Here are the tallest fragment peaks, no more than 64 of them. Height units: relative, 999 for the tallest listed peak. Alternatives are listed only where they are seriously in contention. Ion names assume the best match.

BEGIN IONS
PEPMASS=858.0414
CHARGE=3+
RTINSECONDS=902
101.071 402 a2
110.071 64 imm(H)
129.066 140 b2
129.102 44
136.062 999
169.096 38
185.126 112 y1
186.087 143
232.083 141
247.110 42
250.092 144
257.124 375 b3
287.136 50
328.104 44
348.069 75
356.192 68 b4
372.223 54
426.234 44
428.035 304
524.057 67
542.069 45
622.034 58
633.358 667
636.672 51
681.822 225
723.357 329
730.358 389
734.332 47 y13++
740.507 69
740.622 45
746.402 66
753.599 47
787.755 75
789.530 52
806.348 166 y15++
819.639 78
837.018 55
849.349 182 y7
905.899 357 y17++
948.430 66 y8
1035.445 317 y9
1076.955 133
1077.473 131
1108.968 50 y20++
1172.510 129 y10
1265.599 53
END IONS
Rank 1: AGQVM(+15.99)C(+57.02)VAQGSGHTHSVGTVC(+57.02)C(+57.02)SR(+10.01)
Assignment confidence: 90%
Elemental formula: C93[13C]6H164N32[15N]4O36S4; Theoretical neutral mass: 2571.1074 Da; Precursor error: -2.0 ppm; Explained intensity: 34%; Bond coverage: 11 of 23; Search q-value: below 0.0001; Source protein: Transducin beta-like protein 3 (TBL3, Q12788); Species: Homo sapiens; Neutral mass: 2571.102 Da; Order not fixed by the main ion series: A1-G2, M5-V7, A8-Q9, G10-S11, G12-T14, G18-S23

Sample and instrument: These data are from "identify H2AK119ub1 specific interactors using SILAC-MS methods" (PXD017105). The biological material was derived from Homo sapiens. Recorded for this sample: strain: HEK293T; material: nuclear extract pull-down; extract: mononucleosome pull-down, in-gel digest; bait: H2AK119ub1 mononucleosome and unmodified H2A mononucleosome mixed. Enzyme: trypsin. Run on Q Exactive, fragmented with HCD.